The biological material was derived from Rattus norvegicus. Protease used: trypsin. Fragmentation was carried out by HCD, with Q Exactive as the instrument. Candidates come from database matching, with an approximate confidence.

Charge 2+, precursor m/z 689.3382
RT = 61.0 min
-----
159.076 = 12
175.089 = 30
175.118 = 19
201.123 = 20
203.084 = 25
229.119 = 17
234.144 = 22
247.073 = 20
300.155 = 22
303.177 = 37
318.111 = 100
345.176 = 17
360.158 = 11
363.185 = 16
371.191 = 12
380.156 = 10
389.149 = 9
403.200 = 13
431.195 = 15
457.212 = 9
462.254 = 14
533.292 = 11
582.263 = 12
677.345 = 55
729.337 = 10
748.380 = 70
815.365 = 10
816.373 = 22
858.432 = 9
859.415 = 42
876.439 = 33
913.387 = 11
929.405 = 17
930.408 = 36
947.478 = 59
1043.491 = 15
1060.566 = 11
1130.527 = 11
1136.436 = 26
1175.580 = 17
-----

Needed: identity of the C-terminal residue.
K (lysine).

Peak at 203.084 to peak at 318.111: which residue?
A residue mass of 115.027, that of aspartate (D), matches the observed gap of 115.027.

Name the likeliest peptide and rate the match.
* AMDLAQAGSAVESK [very strong]

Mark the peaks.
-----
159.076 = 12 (internal SA)
175.089 = 30 (a2)
175.118 = 19 (?)
201.123 = 20 (internal DL-CO)
203.084 = 25 (b2)
229.119 = 17 (internal DL)
234.144 = 22 (y2)
247.073 = 20 (internal MD)
300.155 = 22 (internal DLA)
303.177 = 37 (?)
318.111 = 100 (b3)
345.176 = 17 (y3-H2O)
360.158 = 11 (internal MDL)
363.185 = 16 (y3)
371.191 = 12 (?)
380.156 = 10 (?)
389.149 = 9 (?)
403.200 = 13 (a4)
431.195 = 15 (b4)
457.212 = 9 (?)
462.254 = 14 (y4)
533.292 = 11 (y5)
582.263 = 12 (?)
677.345 = 55 (y7)
729.337 = 10 (?)
748.380 = 70 (y8)
815.365 = 10 (?)
816.373 = 22 (?)
858.432 = 9 (y9-H2O)
859.415 = 42 (y9-NH3)
876.439 = 33 (y9)
913.387 = 11 (?)
929.405 = 17 (?)
930.408 = 36 (?)
947.478 = 59 (y10)
1043.491 = 15 (?)
1060.566 = 11 (y11)
1130.527 = 11 (?)
1136.436 = 26 (?)
1175.580 = 17 (y12)
-----